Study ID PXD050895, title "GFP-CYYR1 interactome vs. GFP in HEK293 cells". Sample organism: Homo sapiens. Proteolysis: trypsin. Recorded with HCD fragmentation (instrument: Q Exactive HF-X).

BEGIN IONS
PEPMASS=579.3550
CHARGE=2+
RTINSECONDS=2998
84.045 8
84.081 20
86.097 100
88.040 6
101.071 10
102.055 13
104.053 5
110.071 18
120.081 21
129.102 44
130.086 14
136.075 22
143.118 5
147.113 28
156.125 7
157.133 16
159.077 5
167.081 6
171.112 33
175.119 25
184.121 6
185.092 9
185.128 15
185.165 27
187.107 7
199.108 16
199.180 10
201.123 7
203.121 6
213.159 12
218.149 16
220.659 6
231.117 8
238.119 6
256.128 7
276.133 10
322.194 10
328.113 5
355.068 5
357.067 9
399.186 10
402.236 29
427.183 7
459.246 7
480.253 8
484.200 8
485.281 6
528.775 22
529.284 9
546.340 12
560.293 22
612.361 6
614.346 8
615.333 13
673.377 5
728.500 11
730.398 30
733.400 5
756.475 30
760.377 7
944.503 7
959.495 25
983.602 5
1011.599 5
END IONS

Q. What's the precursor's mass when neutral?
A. Computed: 1156.695 Da. Method: (m/z − 1.00728) × 2.

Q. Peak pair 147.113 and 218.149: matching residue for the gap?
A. gap=71.036; residue=alanine (A); residue mass=71.037

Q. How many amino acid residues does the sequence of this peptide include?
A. Its length is 10 residues.

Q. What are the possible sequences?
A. RIYIPLPSAK (secure)

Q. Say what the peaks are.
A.
  84.08 K-NH3 immonium
  86.10 L/I immonium
  129.10 y(1)-H2O
  130.09 y(1)-NH3
  136.08 Y immonium
  147.11 y(1)
  201.12 y(2)-NH3
  218.15 y(2)
  238.12 PSA-H2O internal
  256.13 PSA internal
  402.24 y(4)
  546.34 b(4)
  756.48 b(6)
  983.60 y(9)-H2O
  1011.60 b(9)

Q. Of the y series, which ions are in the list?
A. y1, y2 and y4.

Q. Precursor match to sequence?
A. Compared with the calculated m/z (579.3557), the error amounts to -1.2 ppm.